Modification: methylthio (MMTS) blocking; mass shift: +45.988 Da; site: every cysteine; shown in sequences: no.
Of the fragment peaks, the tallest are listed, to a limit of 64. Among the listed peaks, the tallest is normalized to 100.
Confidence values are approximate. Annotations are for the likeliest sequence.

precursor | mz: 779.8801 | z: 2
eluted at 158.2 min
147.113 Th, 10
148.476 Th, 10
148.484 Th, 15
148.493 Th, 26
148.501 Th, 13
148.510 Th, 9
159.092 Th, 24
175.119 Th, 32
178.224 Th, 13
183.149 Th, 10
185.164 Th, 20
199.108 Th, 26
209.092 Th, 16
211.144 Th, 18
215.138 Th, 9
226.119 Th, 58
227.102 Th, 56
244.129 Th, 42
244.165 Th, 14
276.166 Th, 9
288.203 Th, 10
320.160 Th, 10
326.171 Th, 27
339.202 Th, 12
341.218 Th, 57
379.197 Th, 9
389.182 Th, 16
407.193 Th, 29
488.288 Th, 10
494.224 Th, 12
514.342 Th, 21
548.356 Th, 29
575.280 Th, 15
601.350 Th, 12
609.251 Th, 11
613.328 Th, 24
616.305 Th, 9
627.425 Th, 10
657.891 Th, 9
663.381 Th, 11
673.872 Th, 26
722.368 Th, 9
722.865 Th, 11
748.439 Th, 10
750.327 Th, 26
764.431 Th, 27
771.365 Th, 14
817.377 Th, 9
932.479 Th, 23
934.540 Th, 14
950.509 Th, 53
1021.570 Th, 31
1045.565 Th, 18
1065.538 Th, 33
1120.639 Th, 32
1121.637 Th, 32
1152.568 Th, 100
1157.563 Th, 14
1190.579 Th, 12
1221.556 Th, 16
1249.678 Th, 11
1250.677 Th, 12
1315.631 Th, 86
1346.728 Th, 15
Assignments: W immonium 159.092, y1 175.119, b2-H2O 226.119, b2-NH3 227.102, b2 244.129, y2 288.203, a3 379.197, b3-H2O 389.182, b3 407.193, b4 494.224, y4 548.356, b5 609.251, y5 663.381, y11^2+ 722.368, y11^2+ isotope 722.865, y6 764.431, p-NH3^2+ 771.365, y7 950.509, y8 1065.538, y9 1152.568, y10 1315.631
Proposed peptide: DKYSDWTDFLIR 0.99
Modified residues: none
Bonds covered: 10 of 11
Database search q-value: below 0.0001
Protein match: Scm-like with four MBT domains protein 2 (Sfmbt2, Q5DTW2)
Location: 148-159
Organism: Mus musculus
Measured neutral mass: 1557.746 Da

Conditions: Sample organism: Mus musculus. Sample details: strain: TSGFP trophoblast stem cell line; material: trophoblast stem cells; genotype: Tbl1x-3xFlag overexpression; treatment: PD0325901; dose: 3 µM; extract: anti-FLAG co-immunoprecipitation of nuclear extract, on-bead digest; method: Orbitrap Fusion Lumos. The peptides come from proteins digested with trypsin. Note that fragmentation was by HCD.